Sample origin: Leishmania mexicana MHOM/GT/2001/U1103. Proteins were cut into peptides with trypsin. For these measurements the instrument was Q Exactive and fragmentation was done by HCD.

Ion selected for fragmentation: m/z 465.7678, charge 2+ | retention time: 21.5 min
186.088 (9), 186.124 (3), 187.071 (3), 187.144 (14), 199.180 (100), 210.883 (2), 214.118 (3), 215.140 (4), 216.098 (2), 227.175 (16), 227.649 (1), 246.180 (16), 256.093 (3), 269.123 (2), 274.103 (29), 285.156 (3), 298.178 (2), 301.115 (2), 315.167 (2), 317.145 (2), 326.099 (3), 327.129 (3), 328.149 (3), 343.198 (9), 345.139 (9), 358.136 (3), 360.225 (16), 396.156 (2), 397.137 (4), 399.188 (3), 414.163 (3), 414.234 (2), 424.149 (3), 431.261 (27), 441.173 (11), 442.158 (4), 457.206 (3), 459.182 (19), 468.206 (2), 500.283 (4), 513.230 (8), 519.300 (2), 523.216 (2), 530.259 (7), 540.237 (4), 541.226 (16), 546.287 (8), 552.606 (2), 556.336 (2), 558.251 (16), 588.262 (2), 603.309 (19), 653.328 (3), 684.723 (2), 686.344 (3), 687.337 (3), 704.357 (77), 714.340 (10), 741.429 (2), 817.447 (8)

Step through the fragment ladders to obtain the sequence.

A precursor at m/z 465.7678 with charge 2+ means a neutral mass of 929.521 Da.

y series read C-terminus first; origin at water plus a proton (19.018):
y2 246.180: +227.162 = a gap that fits K + V (order open)
y3 360.225: +114.045 = N
y4 431.261: +71.036 = A
y5 546.287: +115.026 = D
y6 603.309: +57.022 = G
y7 704.357: +101.048 = T
y8 817.447: +113.090 = L/I
MH+ - last y ion: 113.08 = L/I

That gives LLTGDAN<gap 227.162>; these steps do not settle the rest. Any L could be I.

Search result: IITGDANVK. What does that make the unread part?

- VK: calculated 227.163, observed 227.162
Calculated mass 929.518 Da; observed 929.521 Da.

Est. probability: 0.99
Peak labels: 246.180: y2, 360.225: y3, 431.261: y4, 546.287: y5, 603.309: y6, 704.357: y7, 817.447: y8, 227.175: b2, 343.198: y3-NH3, 414.234: y4-NH3, 686.344: y7-H2O, 687.337: y7-NH3, 199.180: a2, 186.088: internal AN, 186.124: internal NV-CO, 187.071: internal DA, 187.144: internal IT-CO, 214.118: internal NV, 215.140: internal IT, 256.093: internal TGD-H2O, 274.103: internal TGD, 285.156: internal ANV, 301.115: internal DAN, 345.139: internal TGDA, 358.136: internal GDAN